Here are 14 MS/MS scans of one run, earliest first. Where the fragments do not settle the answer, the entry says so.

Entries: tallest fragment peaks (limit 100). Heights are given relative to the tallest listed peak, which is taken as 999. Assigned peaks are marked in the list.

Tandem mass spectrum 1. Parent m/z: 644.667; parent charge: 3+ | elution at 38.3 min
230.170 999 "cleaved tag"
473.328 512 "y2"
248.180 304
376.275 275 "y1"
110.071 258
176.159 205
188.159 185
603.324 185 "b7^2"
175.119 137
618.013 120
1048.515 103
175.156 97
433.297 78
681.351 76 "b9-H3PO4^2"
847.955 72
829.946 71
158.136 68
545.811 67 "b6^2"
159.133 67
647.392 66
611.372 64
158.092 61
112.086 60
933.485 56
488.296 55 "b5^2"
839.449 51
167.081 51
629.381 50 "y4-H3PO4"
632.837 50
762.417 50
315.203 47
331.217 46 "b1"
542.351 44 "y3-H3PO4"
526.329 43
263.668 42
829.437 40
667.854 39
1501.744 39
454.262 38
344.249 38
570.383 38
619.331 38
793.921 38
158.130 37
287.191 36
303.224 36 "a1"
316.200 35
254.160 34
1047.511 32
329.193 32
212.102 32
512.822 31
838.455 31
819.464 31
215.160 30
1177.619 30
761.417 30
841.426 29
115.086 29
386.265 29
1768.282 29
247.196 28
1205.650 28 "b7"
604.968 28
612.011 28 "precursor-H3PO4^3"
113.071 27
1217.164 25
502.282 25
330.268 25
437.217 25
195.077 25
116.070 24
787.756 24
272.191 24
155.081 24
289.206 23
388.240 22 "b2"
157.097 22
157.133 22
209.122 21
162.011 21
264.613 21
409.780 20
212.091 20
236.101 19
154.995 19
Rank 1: [+229.1629]-TGK[+229.1629]TEDDSS[+79.9663]PK[+229.1629]
Match confidence: 0.95
Also possible: none close
Elemental formula: C70[13C]12H138N16[15N]3O31P
Protein's organism: Homo sapiens
Precursor neutral mass: 1930.979 Da

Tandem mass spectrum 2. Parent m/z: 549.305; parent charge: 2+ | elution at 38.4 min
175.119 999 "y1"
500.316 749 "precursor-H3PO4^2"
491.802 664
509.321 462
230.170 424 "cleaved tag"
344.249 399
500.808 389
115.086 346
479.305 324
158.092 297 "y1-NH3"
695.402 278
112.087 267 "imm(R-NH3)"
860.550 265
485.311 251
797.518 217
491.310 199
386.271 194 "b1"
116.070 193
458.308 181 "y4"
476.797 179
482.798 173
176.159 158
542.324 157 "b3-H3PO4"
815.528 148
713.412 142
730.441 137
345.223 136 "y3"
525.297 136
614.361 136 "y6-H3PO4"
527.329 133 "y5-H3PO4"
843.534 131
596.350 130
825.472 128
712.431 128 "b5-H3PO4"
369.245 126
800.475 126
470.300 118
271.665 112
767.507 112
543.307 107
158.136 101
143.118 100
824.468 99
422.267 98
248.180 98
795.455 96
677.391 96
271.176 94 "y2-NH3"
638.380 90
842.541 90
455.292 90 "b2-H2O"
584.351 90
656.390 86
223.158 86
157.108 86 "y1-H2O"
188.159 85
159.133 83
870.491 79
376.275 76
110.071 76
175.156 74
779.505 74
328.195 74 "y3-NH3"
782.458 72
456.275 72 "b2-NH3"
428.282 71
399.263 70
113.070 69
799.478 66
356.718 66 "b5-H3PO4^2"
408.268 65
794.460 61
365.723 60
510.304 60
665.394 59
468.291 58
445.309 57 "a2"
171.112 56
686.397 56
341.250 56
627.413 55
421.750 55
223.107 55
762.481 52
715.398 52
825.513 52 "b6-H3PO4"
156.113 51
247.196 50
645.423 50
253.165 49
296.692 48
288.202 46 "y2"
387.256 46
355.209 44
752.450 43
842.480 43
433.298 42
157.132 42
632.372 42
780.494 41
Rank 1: [+229.1629]-RSS[+79.9663]IGLR
Match confidence: 0.95
Also possible: none close
Elemental formula: C40[13C]4H82N14[15N]O15P
Protein's organism: Homo sapiens
Precursor neutral mass: 1096.595 Da

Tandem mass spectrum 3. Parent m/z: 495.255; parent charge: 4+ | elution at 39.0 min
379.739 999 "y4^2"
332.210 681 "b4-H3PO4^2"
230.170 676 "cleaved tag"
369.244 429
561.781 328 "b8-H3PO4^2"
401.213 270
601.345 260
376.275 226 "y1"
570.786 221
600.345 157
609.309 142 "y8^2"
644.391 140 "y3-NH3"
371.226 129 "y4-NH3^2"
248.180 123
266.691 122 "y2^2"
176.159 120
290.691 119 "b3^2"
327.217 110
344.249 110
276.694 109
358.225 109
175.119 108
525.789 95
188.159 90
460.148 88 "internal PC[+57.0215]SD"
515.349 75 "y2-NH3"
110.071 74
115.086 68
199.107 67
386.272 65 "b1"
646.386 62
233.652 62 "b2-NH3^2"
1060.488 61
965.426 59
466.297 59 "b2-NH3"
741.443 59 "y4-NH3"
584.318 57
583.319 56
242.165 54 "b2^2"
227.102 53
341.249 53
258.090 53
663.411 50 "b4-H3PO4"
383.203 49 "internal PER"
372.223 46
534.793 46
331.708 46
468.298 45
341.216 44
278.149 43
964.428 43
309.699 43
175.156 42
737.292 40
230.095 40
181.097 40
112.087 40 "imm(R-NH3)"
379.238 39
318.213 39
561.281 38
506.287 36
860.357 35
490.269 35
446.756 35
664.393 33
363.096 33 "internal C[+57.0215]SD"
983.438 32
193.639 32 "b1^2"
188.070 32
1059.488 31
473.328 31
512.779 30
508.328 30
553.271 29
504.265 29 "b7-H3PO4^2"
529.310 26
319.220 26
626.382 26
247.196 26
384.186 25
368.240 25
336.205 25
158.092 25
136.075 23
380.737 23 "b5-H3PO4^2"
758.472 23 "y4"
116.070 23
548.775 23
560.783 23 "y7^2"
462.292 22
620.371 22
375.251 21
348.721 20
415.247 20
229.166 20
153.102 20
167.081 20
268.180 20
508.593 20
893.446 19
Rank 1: [+229.1629]-RPPT[+79.9663]PC[+57.0215]SDPERK[+229.1629]
Match confidence: 0.99
Also possible: none close
Elemental formula: C75[13C]8H139N22[15N]2O27PS
Protein's organism: Homo sapiens
Precursor neutral mass: 1976.991 Da

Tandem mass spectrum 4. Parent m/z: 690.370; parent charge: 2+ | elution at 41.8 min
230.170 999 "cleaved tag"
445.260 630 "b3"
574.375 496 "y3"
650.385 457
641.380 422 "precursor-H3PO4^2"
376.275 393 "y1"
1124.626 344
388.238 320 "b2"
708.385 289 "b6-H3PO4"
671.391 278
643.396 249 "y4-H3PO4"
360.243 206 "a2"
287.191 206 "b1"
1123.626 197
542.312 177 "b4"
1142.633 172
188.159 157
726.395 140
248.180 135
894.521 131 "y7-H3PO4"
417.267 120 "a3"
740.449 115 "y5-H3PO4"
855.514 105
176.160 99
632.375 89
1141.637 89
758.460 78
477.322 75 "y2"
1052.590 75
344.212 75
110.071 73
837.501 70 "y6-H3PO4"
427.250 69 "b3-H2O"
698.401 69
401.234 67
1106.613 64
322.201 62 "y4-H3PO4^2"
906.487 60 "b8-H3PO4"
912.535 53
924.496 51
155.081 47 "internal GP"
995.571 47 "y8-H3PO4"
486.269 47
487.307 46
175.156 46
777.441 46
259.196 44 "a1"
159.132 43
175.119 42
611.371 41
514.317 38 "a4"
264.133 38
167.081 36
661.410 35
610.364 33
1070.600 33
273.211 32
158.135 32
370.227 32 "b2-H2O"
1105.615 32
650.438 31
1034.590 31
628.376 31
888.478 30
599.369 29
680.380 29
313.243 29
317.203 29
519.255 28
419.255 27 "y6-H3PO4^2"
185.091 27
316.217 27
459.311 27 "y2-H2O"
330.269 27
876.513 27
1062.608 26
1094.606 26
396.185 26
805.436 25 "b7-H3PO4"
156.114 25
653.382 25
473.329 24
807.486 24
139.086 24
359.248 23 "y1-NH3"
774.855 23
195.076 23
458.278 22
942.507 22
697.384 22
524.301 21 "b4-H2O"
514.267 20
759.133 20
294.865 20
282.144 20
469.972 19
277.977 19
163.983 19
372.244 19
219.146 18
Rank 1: [+229.1629]-GTGPPS[+79.9663]PTK[+229.1629]
Match confidence: 0.99
Also possible: none close
Elemental formula: C52[13C]8H101N12[15N]2O20P
Protein's organism: Homo sapiens
Precursor neutral mass: 1378.725 Da

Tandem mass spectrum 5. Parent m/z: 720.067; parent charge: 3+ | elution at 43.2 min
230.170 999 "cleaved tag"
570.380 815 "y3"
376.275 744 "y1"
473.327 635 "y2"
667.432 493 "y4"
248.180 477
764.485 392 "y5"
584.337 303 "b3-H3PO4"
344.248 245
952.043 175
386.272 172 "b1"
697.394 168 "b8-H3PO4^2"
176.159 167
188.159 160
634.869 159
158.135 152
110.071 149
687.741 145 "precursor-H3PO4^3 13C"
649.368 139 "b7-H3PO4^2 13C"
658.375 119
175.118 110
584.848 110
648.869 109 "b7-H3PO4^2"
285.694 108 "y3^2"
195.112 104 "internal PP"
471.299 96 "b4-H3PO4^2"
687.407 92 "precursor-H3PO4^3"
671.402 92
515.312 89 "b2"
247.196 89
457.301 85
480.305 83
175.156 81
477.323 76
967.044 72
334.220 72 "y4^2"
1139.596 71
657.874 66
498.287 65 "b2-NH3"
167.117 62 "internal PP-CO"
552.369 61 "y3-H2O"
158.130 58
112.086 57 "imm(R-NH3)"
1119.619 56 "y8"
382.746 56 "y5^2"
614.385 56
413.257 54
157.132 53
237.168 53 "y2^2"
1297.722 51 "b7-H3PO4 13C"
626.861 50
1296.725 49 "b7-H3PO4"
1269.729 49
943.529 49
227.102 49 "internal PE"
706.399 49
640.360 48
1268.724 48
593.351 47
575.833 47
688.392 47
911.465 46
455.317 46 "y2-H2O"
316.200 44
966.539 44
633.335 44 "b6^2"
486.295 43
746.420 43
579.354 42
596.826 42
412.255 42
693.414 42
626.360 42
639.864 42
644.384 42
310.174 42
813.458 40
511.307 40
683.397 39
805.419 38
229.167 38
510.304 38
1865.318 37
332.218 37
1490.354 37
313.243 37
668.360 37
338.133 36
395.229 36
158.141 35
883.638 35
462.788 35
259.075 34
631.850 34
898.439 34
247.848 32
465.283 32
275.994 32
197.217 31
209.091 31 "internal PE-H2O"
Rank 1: [+229.1629]-RES[+79.9663]K[+229.1629]PEEPPPPK[+229.1629]
Match confidence: 0.99
Also possible: none close
Elemental formula: C85[13C]12H160N20[15N]3O29P
Protein's organism: Homo sapiens
Precursor neutral mass: 2157.179 Da

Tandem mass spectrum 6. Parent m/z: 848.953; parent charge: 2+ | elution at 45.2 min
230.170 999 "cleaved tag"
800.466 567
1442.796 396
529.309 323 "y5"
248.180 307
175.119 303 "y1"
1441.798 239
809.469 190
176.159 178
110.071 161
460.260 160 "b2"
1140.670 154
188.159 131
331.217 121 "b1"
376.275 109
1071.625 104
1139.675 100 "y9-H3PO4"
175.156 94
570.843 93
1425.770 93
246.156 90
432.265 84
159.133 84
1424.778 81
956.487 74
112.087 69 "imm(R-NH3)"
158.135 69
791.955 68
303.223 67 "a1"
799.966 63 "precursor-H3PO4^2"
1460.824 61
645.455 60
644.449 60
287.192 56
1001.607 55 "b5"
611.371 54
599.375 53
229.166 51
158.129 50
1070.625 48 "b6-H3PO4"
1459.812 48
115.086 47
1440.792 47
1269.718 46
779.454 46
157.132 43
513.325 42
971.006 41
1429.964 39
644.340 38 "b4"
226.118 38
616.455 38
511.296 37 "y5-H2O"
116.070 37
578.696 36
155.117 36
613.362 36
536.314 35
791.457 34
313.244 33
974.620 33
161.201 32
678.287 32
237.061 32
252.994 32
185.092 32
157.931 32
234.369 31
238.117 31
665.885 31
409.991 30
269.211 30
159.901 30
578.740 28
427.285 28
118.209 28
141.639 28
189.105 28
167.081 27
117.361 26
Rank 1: [+229.1629]-TEPSK[+229.1629]S[+79.9663]PGSLR
Match confidence: 0.99
Also possible: none close
Elemental formula: C64[13C]8H124N17[15N]2O25P
Protein's organism: Homo sapiens
Precursor neutral mass: 1695.891 Da

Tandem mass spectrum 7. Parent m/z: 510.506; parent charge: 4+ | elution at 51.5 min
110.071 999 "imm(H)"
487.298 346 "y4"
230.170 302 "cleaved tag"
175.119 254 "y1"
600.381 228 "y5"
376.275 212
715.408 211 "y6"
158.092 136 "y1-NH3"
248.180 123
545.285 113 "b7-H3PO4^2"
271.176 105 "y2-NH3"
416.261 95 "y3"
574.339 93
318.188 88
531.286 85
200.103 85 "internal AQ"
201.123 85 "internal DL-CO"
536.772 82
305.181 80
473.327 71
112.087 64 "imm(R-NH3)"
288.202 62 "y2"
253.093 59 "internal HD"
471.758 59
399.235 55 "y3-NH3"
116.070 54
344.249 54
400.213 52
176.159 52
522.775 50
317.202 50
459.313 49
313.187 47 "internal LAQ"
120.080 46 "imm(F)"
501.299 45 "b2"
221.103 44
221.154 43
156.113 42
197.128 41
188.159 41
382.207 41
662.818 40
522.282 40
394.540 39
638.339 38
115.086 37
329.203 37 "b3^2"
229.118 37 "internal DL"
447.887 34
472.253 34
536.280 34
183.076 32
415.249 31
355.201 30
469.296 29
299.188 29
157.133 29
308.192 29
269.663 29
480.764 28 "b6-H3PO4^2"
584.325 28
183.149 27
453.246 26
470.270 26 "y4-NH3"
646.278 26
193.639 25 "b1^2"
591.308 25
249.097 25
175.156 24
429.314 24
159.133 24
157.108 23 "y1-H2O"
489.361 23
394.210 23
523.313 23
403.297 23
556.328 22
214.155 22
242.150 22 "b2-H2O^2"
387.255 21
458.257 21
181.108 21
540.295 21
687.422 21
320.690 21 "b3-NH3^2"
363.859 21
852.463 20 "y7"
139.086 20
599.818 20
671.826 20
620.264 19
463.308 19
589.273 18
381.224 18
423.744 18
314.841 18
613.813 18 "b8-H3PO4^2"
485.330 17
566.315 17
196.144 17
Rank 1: [+229.1629]-RDRSFS[+79.9663]EHDLAQLR
Match confidence: 0.50
Also possible: [+229.1629]-RDRS[+79.9663]FSEHDLAQLR (confidence 0.50)
Protein's organism: Homo sapiens
Precursor neutral mass: 2037.995 Da

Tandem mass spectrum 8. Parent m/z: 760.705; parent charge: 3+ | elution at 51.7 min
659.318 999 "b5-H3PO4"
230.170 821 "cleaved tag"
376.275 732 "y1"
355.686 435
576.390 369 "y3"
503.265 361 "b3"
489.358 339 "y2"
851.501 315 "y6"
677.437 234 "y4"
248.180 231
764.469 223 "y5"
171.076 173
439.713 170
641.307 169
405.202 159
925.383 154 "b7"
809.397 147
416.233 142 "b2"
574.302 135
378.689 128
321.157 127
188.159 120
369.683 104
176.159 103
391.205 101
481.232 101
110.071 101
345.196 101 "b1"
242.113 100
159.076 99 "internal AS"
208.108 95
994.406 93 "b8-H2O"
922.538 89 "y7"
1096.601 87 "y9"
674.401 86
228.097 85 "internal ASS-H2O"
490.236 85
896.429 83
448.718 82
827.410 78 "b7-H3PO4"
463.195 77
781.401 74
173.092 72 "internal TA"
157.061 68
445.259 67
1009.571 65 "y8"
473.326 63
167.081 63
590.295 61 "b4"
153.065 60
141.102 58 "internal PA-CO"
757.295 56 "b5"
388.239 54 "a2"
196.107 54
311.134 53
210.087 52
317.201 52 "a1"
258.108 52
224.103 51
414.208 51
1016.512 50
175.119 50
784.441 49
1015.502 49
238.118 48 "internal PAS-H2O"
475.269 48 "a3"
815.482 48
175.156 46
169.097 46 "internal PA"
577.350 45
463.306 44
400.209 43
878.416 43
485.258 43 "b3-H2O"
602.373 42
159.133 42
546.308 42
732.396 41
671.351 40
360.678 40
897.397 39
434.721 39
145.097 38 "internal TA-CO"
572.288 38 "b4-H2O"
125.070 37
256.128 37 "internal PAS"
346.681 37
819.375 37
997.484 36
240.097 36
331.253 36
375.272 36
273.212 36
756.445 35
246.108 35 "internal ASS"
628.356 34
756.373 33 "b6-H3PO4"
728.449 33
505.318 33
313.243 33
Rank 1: [+229.1629]-DASSS[+79.9663]PASTASSASSTSLK[+229.1629]
Match confidence: 0.98
Also possible: none close
Elemental formula: C84[13C]8H157N22[15N]2O40P
Protein's organism: Homo sapiens
Precursor neutral mass: 2279.093 Da

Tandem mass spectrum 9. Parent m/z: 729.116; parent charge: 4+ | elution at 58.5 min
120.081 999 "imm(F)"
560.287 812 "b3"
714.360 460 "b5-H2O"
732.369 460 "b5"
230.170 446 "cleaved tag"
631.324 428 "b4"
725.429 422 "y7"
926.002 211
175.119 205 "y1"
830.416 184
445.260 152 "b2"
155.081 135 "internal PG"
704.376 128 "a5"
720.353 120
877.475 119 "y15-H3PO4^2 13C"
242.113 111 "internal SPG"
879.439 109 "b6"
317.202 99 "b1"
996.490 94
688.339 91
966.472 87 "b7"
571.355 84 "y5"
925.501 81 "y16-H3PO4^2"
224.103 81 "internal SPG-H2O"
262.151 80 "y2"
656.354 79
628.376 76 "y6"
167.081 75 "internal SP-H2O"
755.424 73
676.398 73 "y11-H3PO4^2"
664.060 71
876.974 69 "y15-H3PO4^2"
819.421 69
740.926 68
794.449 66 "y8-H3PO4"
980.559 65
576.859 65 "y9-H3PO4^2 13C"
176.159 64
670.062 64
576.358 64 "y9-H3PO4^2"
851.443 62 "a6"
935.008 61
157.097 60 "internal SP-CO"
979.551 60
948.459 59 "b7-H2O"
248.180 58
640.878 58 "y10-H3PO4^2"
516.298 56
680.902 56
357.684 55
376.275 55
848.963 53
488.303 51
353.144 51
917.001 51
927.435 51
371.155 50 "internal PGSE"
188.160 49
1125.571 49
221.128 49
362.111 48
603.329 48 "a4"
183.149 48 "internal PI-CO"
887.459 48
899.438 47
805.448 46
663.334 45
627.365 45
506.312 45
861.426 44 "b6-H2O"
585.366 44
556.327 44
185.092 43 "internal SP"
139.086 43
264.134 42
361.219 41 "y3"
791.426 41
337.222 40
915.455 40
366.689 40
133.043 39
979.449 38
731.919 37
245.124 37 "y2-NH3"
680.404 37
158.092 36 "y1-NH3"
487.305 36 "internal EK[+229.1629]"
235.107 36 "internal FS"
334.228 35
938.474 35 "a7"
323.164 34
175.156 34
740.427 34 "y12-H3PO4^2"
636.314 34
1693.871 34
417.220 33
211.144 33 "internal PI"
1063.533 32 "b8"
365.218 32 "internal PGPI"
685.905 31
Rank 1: [+229.1629]-SQDATFSPGSEQAEK[+229.1629]S[+79.9663]PGPIVSR
Match confidence: 0.99
Also possible: none close
Elemental formula: C116[13C]8H200N31[15N]2O45P
Protein's organism: Homo sapiens
Precursor neutral mass: 2912.435 Da

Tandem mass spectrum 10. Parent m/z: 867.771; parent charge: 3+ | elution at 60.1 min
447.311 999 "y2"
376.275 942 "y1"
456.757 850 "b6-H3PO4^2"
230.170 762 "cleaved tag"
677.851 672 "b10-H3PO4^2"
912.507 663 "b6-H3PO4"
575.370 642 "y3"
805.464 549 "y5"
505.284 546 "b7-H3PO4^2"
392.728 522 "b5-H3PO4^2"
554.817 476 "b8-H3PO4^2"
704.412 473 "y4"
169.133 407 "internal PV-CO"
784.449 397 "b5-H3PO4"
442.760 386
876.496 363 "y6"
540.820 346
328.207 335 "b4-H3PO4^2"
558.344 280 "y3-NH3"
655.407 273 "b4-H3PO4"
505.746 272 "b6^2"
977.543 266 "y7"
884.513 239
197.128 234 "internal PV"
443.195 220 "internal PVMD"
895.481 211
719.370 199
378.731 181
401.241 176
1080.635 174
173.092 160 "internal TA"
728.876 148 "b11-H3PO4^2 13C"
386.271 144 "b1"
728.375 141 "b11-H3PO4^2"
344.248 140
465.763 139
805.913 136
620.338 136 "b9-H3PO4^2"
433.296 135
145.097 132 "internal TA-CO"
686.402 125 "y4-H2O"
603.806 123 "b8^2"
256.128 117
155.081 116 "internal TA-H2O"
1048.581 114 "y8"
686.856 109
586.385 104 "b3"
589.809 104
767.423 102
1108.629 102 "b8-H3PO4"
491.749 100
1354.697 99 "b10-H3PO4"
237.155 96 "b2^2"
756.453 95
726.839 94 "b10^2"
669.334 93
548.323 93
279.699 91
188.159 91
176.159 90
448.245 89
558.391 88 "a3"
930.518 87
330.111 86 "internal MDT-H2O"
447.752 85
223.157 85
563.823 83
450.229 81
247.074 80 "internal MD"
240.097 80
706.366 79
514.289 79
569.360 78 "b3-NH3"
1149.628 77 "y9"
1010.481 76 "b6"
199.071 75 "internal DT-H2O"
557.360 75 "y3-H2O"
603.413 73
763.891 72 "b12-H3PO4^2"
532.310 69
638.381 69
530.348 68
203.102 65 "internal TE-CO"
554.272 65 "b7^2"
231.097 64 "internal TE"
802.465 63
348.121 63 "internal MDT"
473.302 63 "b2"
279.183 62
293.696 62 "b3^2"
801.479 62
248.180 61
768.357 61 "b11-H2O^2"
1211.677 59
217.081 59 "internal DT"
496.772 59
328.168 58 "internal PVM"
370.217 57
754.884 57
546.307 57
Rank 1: [+229.1629]-RSLS[+79.9663]EQPVMDTATATEQAK[+229.1629]
Match confidence: 0.99
Also possible: none close
Elemental formula: C100[13C]8H184N27[15N]2O40PS
Protein's organism: Homo sapiens
Precursor neutral mass: 2600.291 Da

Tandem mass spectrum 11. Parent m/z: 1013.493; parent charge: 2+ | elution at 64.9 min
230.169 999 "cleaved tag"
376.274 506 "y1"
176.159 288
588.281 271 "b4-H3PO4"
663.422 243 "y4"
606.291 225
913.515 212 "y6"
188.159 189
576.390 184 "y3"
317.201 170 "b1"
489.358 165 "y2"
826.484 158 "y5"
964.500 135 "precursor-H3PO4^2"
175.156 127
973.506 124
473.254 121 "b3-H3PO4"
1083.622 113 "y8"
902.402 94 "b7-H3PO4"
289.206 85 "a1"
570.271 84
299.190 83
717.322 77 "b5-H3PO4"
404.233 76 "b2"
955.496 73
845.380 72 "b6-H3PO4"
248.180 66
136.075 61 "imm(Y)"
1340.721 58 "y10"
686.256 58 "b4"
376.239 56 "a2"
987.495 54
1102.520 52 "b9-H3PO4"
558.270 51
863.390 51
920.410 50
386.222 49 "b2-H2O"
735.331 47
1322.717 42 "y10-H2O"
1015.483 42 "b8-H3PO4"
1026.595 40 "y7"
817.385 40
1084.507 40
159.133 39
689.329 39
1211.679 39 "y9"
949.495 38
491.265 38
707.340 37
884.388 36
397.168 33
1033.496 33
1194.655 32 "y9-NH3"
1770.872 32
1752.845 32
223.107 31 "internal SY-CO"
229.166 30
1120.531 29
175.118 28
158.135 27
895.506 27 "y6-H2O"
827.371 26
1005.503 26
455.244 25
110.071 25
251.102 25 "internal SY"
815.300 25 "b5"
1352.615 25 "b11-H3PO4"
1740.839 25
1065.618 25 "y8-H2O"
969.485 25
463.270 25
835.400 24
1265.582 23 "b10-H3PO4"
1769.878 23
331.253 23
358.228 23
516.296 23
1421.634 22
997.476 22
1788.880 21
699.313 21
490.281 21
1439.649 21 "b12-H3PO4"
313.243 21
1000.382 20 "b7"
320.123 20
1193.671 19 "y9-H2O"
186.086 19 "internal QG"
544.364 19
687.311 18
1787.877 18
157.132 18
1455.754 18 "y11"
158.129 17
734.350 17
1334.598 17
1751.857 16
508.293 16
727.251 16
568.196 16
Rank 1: [+229.1629]-SSS[+79.9663]DEQGLSYSSLK[+229.1629]
Match confidence: 0.95
Also possible: none close
Elemental formula: C77[13C]8H139N18[15N]2O34P
Protein's organism: Homo sapiens
Precursor neutral mass: 2024.971 Da

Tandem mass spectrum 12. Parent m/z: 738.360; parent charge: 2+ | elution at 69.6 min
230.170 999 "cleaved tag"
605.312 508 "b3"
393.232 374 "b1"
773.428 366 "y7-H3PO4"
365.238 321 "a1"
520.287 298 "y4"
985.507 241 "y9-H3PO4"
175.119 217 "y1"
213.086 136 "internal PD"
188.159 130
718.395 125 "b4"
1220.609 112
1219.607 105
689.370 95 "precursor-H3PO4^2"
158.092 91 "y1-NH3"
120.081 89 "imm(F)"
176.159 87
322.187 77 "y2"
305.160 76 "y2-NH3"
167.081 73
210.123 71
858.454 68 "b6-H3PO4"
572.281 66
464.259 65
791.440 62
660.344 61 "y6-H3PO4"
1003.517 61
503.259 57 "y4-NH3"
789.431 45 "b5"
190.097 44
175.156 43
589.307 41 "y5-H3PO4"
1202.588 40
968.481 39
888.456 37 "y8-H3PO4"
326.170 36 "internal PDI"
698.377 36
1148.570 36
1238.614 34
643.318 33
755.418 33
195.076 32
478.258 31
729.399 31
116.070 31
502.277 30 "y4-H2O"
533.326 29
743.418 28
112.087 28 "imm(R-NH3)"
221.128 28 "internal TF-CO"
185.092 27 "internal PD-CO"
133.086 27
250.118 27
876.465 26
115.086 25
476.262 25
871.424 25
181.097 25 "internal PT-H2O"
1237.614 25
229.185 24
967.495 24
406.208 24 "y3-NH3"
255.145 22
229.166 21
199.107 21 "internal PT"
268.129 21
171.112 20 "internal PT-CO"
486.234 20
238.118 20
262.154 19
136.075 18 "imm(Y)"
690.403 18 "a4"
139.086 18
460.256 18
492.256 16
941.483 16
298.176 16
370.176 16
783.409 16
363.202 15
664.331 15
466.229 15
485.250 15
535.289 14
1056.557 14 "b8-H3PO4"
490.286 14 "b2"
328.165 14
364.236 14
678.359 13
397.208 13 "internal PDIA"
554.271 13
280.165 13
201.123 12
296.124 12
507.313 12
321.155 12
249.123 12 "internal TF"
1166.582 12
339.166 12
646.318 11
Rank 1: [+229.1629]-YPDIAS[+79.9663]PTFR
Match confidence: 0.99
Also possible: none close
Elemental formula: C62[13C]4H100N14[15N]O21P
Protein's organism: Homo sapiens
Precursor neutral mass: 1474.705 Da

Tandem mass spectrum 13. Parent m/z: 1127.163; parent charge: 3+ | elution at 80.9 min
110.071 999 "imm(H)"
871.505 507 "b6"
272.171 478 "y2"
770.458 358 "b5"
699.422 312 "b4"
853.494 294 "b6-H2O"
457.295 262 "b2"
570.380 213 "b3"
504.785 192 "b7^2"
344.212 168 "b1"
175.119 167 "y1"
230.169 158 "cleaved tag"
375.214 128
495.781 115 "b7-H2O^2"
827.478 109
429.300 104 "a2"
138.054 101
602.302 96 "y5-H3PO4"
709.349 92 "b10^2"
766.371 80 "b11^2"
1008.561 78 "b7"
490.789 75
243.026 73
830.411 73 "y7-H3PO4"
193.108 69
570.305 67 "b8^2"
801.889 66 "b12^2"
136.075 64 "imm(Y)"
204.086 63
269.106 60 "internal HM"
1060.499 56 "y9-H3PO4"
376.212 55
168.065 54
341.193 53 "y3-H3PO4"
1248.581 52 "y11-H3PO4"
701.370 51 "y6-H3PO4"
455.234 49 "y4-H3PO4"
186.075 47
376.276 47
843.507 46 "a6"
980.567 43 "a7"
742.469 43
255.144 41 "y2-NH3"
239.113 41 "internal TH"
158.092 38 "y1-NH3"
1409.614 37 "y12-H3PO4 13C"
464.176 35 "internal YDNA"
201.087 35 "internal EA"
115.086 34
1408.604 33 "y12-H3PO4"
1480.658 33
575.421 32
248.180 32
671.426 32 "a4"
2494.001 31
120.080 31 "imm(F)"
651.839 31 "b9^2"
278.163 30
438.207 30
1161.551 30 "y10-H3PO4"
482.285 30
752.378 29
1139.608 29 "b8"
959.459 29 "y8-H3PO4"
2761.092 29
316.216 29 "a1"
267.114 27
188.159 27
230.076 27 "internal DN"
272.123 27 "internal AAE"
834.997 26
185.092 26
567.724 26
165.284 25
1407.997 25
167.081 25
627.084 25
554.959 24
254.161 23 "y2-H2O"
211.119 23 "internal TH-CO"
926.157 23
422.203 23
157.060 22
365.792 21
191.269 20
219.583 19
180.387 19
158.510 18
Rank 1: [+229.1629]-NIIEATHMYDNAAEAC[+57.0215]STTEEVFNS[+79.9663]PR
Match confidence: 0.99
Also possible: none close
Elemental formula: C136[13C]4H217N37[15N]O53PS2
Protein's organism: Homo sapiens
Precursor neutral mass: 3378.467 Da

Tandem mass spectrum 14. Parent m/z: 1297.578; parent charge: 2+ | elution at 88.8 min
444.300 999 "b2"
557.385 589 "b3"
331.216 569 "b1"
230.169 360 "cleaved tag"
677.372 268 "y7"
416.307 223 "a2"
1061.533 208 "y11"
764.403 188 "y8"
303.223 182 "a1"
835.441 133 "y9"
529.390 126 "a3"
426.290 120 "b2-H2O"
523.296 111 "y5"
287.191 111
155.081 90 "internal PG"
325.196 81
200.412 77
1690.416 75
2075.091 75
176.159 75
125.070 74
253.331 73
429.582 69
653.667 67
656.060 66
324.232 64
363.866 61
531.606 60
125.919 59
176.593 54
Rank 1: [+229.1629]-TLLPWDS[+79.9663]DES[+79.9663]PEASPGPPGPR
Match confidence: 0.90
Also possible: none close
Elemental formula: C105[13C]4H167N26[15N]O42P2
Protein's organism: Homo sapiens
Precursor neutral mass: 2593.141 Da

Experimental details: organism=Homo sapiens. Four biliary tract cancer cell lines were treated with the LAT1-specific inhibitor JPH203 to examine changes in protein expression and phosphorylation signalling. Treated and control samples of each cell line were labelled with tandem mass tags and analysed as whole proteome and as IMAC-enriched phosphoproteome, each labelled set split into several fractions. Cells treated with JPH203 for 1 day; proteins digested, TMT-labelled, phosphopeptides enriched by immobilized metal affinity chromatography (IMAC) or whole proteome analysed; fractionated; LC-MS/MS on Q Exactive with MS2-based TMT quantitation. Sample conditions: strain: KKU-100; material: biliary tract cancer cells; extract: IMAC phosphopeptide enrichment. The protease here was trypsin. These spectra were measured on Q Exactive.